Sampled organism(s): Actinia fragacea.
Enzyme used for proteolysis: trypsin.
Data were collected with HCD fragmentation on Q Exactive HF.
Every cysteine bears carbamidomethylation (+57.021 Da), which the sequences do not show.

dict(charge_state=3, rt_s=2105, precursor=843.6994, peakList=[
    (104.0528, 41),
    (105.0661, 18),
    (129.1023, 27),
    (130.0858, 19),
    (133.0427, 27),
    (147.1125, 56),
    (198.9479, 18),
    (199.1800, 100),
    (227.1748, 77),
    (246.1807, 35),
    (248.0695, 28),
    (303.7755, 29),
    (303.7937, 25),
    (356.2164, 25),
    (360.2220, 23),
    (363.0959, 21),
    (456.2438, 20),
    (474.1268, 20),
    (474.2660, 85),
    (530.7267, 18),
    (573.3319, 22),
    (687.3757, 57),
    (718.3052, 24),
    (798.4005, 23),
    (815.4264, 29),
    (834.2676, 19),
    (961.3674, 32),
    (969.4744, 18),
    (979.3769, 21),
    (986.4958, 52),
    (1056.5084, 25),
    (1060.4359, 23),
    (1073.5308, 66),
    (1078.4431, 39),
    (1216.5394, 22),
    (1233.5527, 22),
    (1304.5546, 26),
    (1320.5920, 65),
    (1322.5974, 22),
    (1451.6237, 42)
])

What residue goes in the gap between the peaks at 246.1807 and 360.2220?
For a gap of 114.0413, the match is asparagine (N), with residue mass 114.0429.

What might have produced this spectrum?
IIESCDCTVMSCSGNQNVNNVK
Estimated confidence: almost certain, 99%

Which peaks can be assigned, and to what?
104.0528	imm(M)
129.1023	y1-H2O
130.0858	y1-NH3
133.0427	imm(C(cam))
147.1125	y1
199.1800	a2
227.1748	b2
246.1807	y2
248.0695	int. SC
356.2164	b3
360.2220	y3
363.0959	int. SCD
474.2660	y4
573.3319	y5
687.3757	y6
718.3052	b6
798.4005	y7-NH3
815.4264	y7
961.3674	b8-H2O
969.4744	y9-NH3
979.3769	b8
986.4958	y9
1056.5084	y10-NH3
1060.4359	b9-H2O
1073.5308	y10
1078.4431	b9
1216.5394	y11-NH3
1233.5527	y11
1320.5920	y12
1451.6237	y13

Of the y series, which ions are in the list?
y1, y2, y3, y4, y5, y6, y7, y9, y10, y11, y12 and y13.

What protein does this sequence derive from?
GPI-anchored protein pfl2 (LOC116288024, A0A6P8H562, Actinia tenebrosa), residues 312 to 333.

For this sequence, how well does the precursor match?
The calculated m/z comes out at 843.6994, for an error of 0.0 ppm.